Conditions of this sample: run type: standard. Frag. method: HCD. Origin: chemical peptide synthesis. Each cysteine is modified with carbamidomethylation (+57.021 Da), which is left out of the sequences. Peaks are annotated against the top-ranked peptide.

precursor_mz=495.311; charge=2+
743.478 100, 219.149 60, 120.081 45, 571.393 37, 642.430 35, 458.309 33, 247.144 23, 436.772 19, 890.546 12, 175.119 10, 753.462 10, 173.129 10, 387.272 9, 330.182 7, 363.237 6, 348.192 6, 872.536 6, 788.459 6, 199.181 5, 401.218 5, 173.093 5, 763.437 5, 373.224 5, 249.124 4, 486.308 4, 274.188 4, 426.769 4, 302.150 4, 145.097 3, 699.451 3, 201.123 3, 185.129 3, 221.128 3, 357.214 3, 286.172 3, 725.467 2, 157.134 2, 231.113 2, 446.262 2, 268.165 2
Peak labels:
mz,ion
175.12,y1
274.19,y2
387.27,y3
458.31,y4
571.39,y5
642.43,y6
743.48,y7
890.55,y8
247.14,b2
348.19,b3
725.47,y7-H2O
363.24,y7-H2O²⁺
872.54,y8-H2O
436.77,y8-H2O²⁺
330.18,b3-H2O
401.22,b4-H2O
219.15,a2
486.31,precursor-H2O²⁺
145.10,int(TA-CO)
157.13,int(AL-CO)
173.09,int(TA)
185.13,int(AL)
221.13,int(FT-CO)
231.11,int(FT-H2O)
249.12,int(FT)
357.21,int(TALA)
120.08,imm. F
ID: VFTALALVR (very strong)
PTMs: none
Chemical formula: C47H80N12O11
Theoretical neutral mass: 988.6070 Da
Matched intensity: 88%
Residues whose order the peaks leave open: none